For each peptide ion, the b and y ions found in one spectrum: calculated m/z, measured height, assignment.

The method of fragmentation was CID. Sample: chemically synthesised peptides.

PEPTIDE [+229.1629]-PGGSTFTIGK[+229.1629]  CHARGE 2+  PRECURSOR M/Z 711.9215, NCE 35
376.276 28 y1+
384.244 18 b2+
433.297 100 y2+
441.266 21 b3+
448.276 3 y6++
528.298 30 b4+
546.381 47 y3+
629.346 37 b5+
647.429 61 y4+
776.414 49 b6+
794.497 55 y5+
877.462 72 b7+
895.545 40 y6+
982.577 25 y7+
990.546 53 b8+
1039.599 29 y8+
1047.567 25 b9+
1096.620 23 y9+

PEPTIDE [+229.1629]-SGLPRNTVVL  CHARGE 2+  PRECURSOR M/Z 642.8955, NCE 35
231.170 3 y2+
317.202 6 b1+
351.219 2 y6++
370.734 11 b5++
374.224 6 b2+
427.756 8 b6++
456.287 11 y8++
478.280 16 b7++
484.798 2 y9++
487.308 26 b3+
527.814 58 b8++
545.329 2 y5+
577.348 100 b9++
584.361 3 b4+
701.430 2 y6+
740.462 2 b5+
798.483 17 y7+
854.505 1 b6+
911.567 3 y8+
955.552 2 b7+
968.589 12 y9+
1054.621 12 b8+

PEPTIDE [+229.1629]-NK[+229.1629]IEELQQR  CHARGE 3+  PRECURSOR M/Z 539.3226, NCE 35
175.119 14 y1+
303.178 4 y2+
337.185 16 y5++
344.213 9 b1+
351.239 39 b2++
407.781 33 b3++
431.236 6 y3+
458.248 12 y7++
472.302 100 b4++
544.320 18 y4+
593.366 39 b6++
636.877 15 y8++
657.395 61 b7++
673.363 23 y5+
701.471 2 b2+
721.424 55 b8++
802.405 17 y6+
814.555 2 b3+
915.489 12 y7+
943.598 1 b4+
1072.640 1 b5+
1185.724 1 b6+

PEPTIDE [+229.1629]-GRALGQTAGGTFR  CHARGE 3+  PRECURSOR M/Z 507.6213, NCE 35
175.119 12 y1+
222.150 6 b2++
257.669 2 b3++
269.143 1 y5++
287.192 2 b1+
304.661 2 y6++
314.211 2 b4++
322.187 4 y2+
342.721 6 b5++
406.751 12 b6++
423.235 2 y3+
443.293 16 b2+
447.725 3 y9++
457.274 12 b7++
480.257 9 y4+
492.793 100 b8++
521.304 8 b9++
537.278 47 y5+
549.815 28 b10++
600.338 45 b11++
608.315 34 y6+
617.836 1 y12++
673.873 47 b12++
684.435 15 b5+
709.363 25 y7+
812.494 1 b6+
837.421 3 y8+
894.443 5 y9+
1007.527 2 y10+
1078.564 2 y11+
1199.669 2 b11+

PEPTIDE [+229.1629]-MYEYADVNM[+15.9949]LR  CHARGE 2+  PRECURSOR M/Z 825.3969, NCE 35
288.203 1 y2+
361.211 13 b1+
524.274 9 b2+
549.281 3 y4+
648.350 48 y5+
653.317 29 b3+
763.377 5 y6+
816.380 17 b4+
834.414 2 y7+
887.417 10 b5+
997.477 13 y8+
1002.444 100 b6+
1101.512 11 b7+
1126.520 6 y9+
1215.555 6 b8+
1289.583 10 y10+
1362.591 2 b9+
1475.675 4 b10+

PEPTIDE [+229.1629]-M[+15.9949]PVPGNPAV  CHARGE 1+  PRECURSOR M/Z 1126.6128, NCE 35
377.206 11 b1+
400.219 1 y4+
474.258 2 b2+
554.293 51 y6+
573.327 68 b3+
727.401 5 b5+
750.414 66 y8+
841.444 100 b6+
938.497 3 b7+
1009.534 23 b8+

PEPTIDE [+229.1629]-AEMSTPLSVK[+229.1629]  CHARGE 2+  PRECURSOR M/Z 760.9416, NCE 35
301.207 21 b1+
376.276 72 y1+
430.250 57 b2+
475.344 25 y2+
561.290 28 b3+
562.376 55 y3+
648.322 43 b4+
675.460 8 y4+
749.370 52 b5+
772.513 100 y5+
873.561 26 y6+
959.507 25 b7+
960.593 54 y7+
1046.539 22 b8+
1091.633 33 y8+
1145.607 9 b9+
1220.676 18 y9+

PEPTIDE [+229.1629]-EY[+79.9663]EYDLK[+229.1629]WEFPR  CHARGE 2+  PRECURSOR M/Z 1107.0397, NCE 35
359.213 5 b1+
419.240 13 y3+
548.283 6 y4+
602.242 3 b2+
602.856 5 y7++
731.285 10 b3+
734.362 20 y5+
740.362 3 b7++
741.901 2 y9++
894.348 7 b4+
897.923 6 b9++
927.937 8 y11++
971.457 11 b10++
1009.375 100 b5+
1019.984 9 b11++
1091.620 9 y6+
1122.459 5 b6+
1204.704 99 y7+
1319.731 7 y8+
1479.717 13 b7+
1482.794 9 y9+
1611.837 2 y10+
1665.797 4 b8+
1794.839 12 b9+
1854.867 2 y11+
1941.908 8 b10+

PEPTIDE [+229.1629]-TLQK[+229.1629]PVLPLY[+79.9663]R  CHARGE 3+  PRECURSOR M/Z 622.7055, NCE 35
314.646 1 y4++
331.218 8 b1+
418.149 4 y2+
420.723 1 y6++
444.302 12 b2+
465.313 86 b4++
469.249 5 y7++
513.839 14 b5++
531.233 7 y3+
563.373 100 b6++
572.361 21 b3+
628.285 30 y4+
647.878 4 y8++
668.442 4 b8++
711.907 5 y9++
724.984 27 b9++
741.370 26 y5+
768.449 21 y10++
840.438 8 y6+
846.499 39 b10++
929.618 4 b4+
937.491 58 y7+
1125.740 2 b6+
1238.824 5 b7+
1294.749 1 y8+

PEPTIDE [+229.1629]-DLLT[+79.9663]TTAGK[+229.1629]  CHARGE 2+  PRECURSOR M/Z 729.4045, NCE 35
345.197 24 b1+
376.276 14 y1+
433.297 26 y2+
444.225 1 y6++
458.281 18 b2+
504.334 24 y3+
571.365 40 b3+
605.382 28 y4+
706.430 100 y5+
752.379 1 b4+
853.427 2 b5+
887.444 6 y6+
954.475 3 b6+
1000.528 5 y7+
1025.512 7 b7+
1082.533 3 b8+
1113.612 13 y8+

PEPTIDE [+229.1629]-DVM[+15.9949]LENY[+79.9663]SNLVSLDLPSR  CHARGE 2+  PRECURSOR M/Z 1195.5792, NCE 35
345.197 9 b1+
359.204 14 y3+
444.266 19 b2+
472.288 100 y4+
557.317 1 y10++
587.315 16 y5+
591.301 8 b3+
700.399 10 y6+
704.385 12 b4+
722.348 1 y12++
787.431 51 y7+
833.428 16 b5+
886.499 29 y8+
900.432 4 y15++
947.471 12 b6+
999.583 13 y9+
1023.484 10 y17++
1113.626 13 y10+
1200.658 7 y11+
1277.532 5 b8+
1391.575 7 b9+
1443.688 10 y12+
1504.659 15 b10+
1557.731 25 y13+
1603.728 37 b11+
1686.773 3 y14+
1690.760 2 b12+
1799.858 12 y15+
1803.844 6 b13+
1918.871 43 b14+
1946.893 6 y16+

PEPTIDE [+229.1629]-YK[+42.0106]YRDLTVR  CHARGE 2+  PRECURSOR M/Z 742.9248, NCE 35
274.187 2 y2+
375.235 1 y3+
393.234 3 b1+
488.319 91 y4+
499.269 8 b5++
546.812 4 y8++
555.811 1 b6++
563.339 6 b2+
603.346 13 y5+
606.335 6 b7++
655.869 21 b8++
726.402 18 b3+
759.447 1 y6+
882.503 12 b4+
922.510 1 y7+
997.530 100 b5+
1092.616 1 y8+
1110.615 3 b6+
1211.662 2 b7+
1310.731 21 b8+

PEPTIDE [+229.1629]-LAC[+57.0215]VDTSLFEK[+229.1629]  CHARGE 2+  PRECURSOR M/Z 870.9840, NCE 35
343.254 22 b1+
376.276 24 y1+
414.291 18 b2+
505.318 16 y2+
574.322 23 b3+
652.387 28 y3+
673.390 15 b4+
765.471 12 y4+
788.417 100 b5+
852.503 22 y5+
889.465 11 b6+
953.551 85 y6+
976.497 14 b7+
1068.578 33 y7+
1089.581 11 b8+
1167.646 15 y8+
1236.650 14 b9+
1327.677 23 y9+
1365.692 20 b10+
1398.714 29 y10+